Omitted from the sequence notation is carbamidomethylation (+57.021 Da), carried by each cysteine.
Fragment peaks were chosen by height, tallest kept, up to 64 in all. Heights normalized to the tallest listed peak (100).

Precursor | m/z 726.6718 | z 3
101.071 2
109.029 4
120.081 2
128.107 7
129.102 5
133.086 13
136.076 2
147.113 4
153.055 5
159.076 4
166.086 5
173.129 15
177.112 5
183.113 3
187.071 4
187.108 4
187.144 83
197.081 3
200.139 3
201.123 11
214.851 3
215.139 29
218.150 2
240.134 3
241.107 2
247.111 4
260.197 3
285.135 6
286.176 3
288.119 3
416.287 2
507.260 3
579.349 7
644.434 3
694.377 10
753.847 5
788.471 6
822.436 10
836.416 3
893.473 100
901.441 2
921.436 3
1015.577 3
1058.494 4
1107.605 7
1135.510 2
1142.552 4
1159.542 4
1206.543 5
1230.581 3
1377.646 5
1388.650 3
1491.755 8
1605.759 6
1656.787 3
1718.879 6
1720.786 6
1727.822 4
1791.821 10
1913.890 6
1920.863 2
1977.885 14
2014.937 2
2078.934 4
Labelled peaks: 120.081: imm(F), 129.102: y1-H2O, 147.113: y1, 173.129: a2, 183.113: b2-H2O, 200.139: y2-H2O, 201.123: b2, 218.150: y2, 240.134: b3-H2O, 288.119: internal TGE, 507.260: y5, 753.847: y14^2+, 921.436: y9, 1058.494: y10, 1159.542: y11, 1230.581: y12, 1377.646: y13, 1605.759: y15, 1656.787: y16-CH4SO, 1720.786: y16, 1727.822: y17-CH4SO, 1791.821: y17, 1913.890: y19-CH4SO, 1920.863: y18, 1977.885: y19, 2014.937: y20-CH4SO, 2078.934: y20
Candidates, best first:
* VTGEADVEFATHEDAVAAM[Oxidation]AK 95%
Error: -0.5 ppm
Bond coverage: 15 of 20
Taxon: Homo sapiens
Observed mass: 2176.994 Da

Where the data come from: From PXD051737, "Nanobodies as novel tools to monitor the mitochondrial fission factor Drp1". Species: Homo sapiens. Proteins were cut into peptides with trypsin. The spectra were recorded on Q Exactive HF. Note that fragments of known charge are reported as if singly charged.